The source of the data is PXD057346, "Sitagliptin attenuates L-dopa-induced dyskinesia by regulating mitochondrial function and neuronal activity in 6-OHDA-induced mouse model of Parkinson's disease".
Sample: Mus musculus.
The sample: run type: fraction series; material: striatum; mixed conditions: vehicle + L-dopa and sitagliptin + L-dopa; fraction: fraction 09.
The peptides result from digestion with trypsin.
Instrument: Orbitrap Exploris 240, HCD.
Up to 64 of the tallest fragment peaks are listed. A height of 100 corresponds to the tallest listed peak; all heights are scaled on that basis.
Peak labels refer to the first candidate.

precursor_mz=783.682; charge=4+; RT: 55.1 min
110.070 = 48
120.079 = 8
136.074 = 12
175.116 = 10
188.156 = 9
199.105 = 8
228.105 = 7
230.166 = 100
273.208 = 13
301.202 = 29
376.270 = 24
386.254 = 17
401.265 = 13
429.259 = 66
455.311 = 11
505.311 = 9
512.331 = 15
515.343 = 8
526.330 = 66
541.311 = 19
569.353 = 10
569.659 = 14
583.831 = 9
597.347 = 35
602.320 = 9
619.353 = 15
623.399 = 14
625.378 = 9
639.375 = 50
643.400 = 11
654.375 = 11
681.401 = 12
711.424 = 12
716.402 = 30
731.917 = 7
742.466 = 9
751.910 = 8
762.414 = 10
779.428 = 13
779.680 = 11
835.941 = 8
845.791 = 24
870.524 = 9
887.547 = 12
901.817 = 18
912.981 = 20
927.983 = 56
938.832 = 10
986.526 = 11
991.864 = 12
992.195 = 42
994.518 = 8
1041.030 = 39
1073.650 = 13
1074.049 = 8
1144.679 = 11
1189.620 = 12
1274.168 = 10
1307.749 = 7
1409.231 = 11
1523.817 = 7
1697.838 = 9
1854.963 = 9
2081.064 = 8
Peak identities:
- 230.166: tag ion
- 429.259: b2
- 526.330: b6 2+
- 927.983: y14 2+
- 639.375: b8 2+
- 1041.030: y16 2+
- 597.347: b4
- 301.202: b1
- 376.270: y1
- 845.791: y18 3+
- 912.981: b13 2+
- 901.817: y20 3+
- 623.399: PAPK(+229.16) internal
- 1073.650: y7
- 273.208: a1
- 779.428: parent-NH3 4+
- 401.265: a2
- 681.401: PK(+229.16)PE internal
- 136.074: imm(Y)
- 887.547: y5
- 654.375: y9 2+
- 455.311: PK(+229.16) internal
- 1144.679: y8
- 643.400: y3-NH3
- 779.680: parent-NH3 4+ isotope
- 762.414: y11 2+
- 569.353: a4
- 870.524: y5-NH3
- 742.466: y4-NH3
- 1854.963: y14
- 120.079: imm(F)
- 835.941: y12 2+
- 2081.064: y16
- 515.343: y2-NH3
- 994.518: b14 2+
- 1307.749: y9
- 1523.817: y11
Proposed peptide: (+229.16)-AQPAPK(+229.16)PEPSFSEYASVQVQRK(+229.16)
ID confidence: 0.99
Chemical formula: C133[13C]12H230N33[15N]3O40
Monoisotopic mass: 3130.7384 Da
Matched intensity: 67%
Bonds covered: 12 of 21
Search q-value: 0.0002
Residues the ladder does not order: P3-A4, P5-K6, P7-E8, P9-S10, S12-E13, S16-V17, Q18-R21